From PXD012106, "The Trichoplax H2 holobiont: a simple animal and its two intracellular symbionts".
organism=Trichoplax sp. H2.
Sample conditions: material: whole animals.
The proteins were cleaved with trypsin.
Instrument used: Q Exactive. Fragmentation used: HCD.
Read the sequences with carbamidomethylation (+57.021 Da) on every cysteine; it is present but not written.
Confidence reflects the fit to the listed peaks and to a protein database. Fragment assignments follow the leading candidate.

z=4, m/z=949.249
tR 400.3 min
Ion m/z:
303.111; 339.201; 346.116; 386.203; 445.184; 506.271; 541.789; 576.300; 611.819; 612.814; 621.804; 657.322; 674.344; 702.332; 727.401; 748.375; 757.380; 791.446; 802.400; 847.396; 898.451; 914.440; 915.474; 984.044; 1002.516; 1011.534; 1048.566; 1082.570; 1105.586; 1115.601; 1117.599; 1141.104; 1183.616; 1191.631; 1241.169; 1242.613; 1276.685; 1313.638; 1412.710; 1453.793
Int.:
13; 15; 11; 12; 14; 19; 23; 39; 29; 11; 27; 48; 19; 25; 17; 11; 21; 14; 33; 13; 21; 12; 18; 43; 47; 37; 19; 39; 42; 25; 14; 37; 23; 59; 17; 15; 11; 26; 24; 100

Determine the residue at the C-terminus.
R, arginine.

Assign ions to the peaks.
y12 1453.793, y21^2 1191.631, b12^2 657.322, y8 1002.516, y17^2 984.044, y19^2 1105.586, b10 1082.570, b9 1011.534, y20^2 1141.104, y6 802.400, b11^2 621.804, b12 1313.638, b6 702.332, y9 1115.601, b13 1412.710, b10^2 541.789, b8 898.451, b14^2 757.380, y5 674.344, b9^2 506.271, y18^2 1048.566, y22^2 1241.169, y12^2 727.401, int(PQI) 339.201, y13^2 791.446, b4 445.184, int(ACA) 303.111, b17^2 914.440, int(VTAN) 386.203, b3 346.116, b14-H2O^2 748.375, y23^2 1276.685

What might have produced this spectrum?
1. ACNVTRPVIACAVTANEGSQLKPQILSIQQEIER (0.99)

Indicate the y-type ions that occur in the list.
y5, y6, y8, y9, y12, y13, y17, y18, y19, y20, y21, y22 and y23.